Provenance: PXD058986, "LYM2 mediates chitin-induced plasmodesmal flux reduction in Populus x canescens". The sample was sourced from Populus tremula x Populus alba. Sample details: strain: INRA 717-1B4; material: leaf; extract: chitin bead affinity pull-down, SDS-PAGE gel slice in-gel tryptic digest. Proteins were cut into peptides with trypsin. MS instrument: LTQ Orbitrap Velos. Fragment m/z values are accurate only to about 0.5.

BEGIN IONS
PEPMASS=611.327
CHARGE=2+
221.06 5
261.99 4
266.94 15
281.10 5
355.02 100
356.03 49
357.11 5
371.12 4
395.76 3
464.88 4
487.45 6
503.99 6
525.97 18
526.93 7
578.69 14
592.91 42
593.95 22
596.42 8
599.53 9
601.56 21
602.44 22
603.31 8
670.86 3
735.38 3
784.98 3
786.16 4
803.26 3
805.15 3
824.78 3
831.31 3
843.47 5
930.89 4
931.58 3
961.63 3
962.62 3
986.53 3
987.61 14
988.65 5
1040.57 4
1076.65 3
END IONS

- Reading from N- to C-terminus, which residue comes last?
  Residue: lysine (K).

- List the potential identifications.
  {"AYGSDQIQVLK": "very high, 98%"}

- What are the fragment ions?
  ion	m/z
parent-H2O++	602.44
y9	987.61
y4	487.45
y7	843.47
y9 M+1	988.65
b7	735.38
b9	962.62

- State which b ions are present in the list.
  b7 and b9.

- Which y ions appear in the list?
  y4, y7 and y9.

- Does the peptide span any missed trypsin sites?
  Zero.

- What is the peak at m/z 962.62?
  m/z 962.62 represents b9, namely the first 9 residues (AYGSDQIQV), charge 1+.